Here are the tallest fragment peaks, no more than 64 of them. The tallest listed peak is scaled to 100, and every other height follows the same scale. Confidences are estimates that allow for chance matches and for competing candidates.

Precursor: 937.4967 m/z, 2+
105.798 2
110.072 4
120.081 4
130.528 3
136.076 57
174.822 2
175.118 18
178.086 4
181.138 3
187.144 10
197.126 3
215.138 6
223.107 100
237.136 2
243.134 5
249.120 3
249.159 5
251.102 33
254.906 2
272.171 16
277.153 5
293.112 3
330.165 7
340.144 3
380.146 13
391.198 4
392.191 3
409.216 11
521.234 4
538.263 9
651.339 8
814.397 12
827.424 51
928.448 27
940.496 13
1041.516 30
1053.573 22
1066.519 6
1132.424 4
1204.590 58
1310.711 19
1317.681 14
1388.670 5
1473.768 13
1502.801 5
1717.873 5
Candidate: TIDAYGSILLPESIEPR 99%
PTMs: none
Chemical formula: C84H136N20O28
Theoretical neutral mass: 1872.9833 Da
Protein match: Aromatic amino acid beta-eliminating lyase/threonine aldolase domain-containing protein (HMPREF9195_01943, A0AA87NLP0)
Residues: 104-120
Measured neutral mass: 1872.979 Da
Stretches of unproven order: T1-I2, A4-Y5, G6-I8, P11-I14
Peaks accounted for: imm. Y (136.076) | y7 (827.424) | y9 (1053.573) | y12 (1310.711) | y1 (175.118) | y2 (272.171) | b14 (1473.768) | y8 (940.496) | a2 (187.144) | b3 (330.165) | b2 (215.138) | b2-18 (197.126)

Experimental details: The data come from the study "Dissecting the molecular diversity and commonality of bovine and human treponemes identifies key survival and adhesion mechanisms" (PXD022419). The sample: material: cell pellet. For digestion, trypsin was used. Spectra from Q Exactive.